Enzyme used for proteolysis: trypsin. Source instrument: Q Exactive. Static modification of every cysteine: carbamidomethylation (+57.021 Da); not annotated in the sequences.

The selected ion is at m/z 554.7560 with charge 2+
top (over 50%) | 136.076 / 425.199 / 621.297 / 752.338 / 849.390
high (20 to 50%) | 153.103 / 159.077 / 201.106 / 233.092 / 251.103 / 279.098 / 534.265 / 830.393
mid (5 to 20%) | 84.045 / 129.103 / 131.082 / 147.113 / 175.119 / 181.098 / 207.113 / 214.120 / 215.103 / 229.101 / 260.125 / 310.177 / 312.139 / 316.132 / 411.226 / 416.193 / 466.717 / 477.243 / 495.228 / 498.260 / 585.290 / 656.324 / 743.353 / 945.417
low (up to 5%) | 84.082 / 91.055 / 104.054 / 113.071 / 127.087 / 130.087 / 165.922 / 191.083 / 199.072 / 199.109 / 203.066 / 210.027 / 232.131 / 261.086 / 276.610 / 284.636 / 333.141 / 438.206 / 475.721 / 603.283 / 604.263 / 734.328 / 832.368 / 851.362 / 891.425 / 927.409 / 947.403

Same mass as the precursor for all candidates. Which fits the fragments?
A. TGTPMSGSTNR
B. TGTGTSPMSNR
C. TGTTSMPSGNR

The answer is A. Matches (b and y ions) = 10 for A, 6 for B and 6 for C.

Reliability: 0.99
Explained peaks: 621.297 y(6), 849.390 y(8), 425.199 y(8)++, 752.338 y(7), 159.077 b(2), 201.106 int. PM-CO, 534.265 y(5), 229.101 int. PM, 466.717 y(9)-H2O++, 260.125 b(3), 416.193 y(8)-H2O++, 181.098 int. TP-H2O, 316.132 int. PMS, 131.082 a(2), 175.119 y(1), 495.228 y(10)-H2O++, 477.243 y(4), 199.109 int. TP, 603.283 y(6)-H2O, 832.368 y(8)-NH3, 104.054 imm. M, 232.131 a(3), 475.721 y(9)++, 333.141 int. SGST, 734.328 y(7)-H2O